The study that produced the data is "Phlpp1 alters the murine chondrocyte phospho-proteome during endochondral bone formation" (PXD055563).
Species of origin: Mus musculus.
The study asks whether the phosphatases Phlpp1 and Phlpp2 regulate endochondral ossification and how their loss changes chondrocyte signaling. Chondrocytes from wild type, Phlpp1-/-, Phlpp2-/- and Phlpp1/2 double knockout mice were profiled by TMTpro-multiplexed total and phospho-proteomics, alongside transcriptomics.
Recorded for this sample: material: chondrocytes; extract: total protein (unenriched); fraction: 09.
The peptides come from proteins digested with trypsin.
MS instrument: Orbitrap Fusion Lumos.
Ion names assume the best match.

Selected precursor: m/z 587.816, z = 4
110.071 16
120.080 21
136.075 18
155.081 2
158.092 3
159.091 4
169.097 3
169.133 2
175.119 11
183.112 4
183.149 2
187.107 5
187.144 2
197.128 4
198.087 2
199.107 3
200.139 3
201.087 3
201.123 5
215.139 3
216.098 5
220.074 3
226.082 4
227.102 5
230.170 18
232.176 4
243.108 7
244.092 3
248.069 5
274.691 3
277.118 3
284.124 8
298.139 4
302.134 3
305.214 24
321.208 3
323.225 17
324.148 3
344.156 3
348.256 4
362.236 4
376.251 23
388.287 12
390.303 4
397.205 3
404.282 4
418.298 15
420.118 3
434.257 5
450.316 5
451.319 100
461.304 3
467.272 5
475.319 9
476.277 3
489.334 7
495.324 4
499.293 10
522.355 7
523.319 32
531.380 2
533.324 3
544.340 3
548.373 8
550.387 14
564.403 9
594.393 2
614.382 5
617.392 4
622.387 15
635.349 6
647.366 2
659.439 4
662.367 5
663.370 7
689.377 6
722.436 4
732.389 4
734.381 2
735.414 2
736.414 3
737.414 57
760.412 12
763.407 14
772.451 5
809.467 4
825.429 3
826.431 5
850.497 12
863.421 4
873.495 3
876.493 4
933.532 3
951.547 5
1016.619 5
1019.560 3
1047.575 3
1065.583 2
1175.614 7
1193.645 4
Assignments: y1 451.319, b4 737.414, b2 523.319, cleaved tag 305.214, b1 376.251, imm(F) 120.080, b3 622.387, y2 550.387, b5 850.497, internal NQ 243.108, internal TN 216.098, b6 951.547, internal VS 187.107, internal SC(+57.02) 248.069, a2 495.324, y5 809.467, internal LT-H2O 197.128, a1 348.256, b8 1193.645, y4 722.436, b7-H2O 1047.575, internal TNQ 344.156, internal SC(+57.02)-CO 220.074, internal VS-H2O 169.097, b6-H2O 933.532, internal C(+57.02)SGD 420.118, internal LT 215.139, a3 594.393, internal LT-CO 187.144, b7 1065.583, internal TN-H2O 198.087
ID: (+304.21)-AFVDLTNQVSC(+57.02)SGDVK(+304.21) (confidence 0.99)
Calculated monoisotopic mass: 2347.2339 Da; Intensity explained: 49%; Source protein: Phosphoacetylglucosamine mutase (Pgm3, Q9CYR6); Protein positions: 190-205; Protein's organism: Mus musculus